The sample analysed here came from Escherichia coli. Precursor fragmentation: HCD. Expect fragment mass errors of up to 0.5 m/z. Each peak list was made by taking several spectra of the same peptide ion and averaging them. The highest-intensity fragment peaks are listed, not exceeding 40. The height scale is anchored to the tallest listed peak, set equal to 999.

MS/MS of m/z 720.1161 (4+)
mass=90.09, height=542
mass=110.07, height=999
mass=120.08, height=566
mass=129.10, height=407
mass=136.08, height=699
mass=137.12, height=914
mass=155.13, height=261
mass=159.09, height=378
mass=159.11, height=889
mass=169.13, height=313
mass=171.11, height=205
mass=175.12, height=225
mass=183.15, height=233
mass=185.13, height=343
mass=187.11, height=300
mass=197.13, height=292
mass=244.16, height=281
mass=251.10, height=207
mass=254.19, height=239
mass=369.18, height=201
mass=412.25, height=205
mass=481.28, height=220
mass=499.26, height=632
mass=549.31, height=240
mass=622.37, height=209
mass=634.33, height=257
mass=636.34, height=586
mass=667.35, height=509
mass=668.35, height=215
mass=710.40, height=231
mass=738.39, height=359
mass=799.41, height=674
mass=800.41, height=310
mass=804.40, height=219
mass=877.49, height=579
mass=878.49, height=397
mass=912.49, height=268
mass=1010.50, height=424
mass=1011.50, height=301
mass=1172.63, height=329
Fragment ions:
y2++: 159.11
b2: 171.11
b13++: 738.39
b8-H2O++: 412.25
a9: 912.49
immonium H: 110.07
immonium F: 120.08
immonium Y: 136.08
Best match: AVAANK(carb)RSVMT(carb)LFSGPTDIYSHQVR(carb) (0.45); another sequence or form (0.55)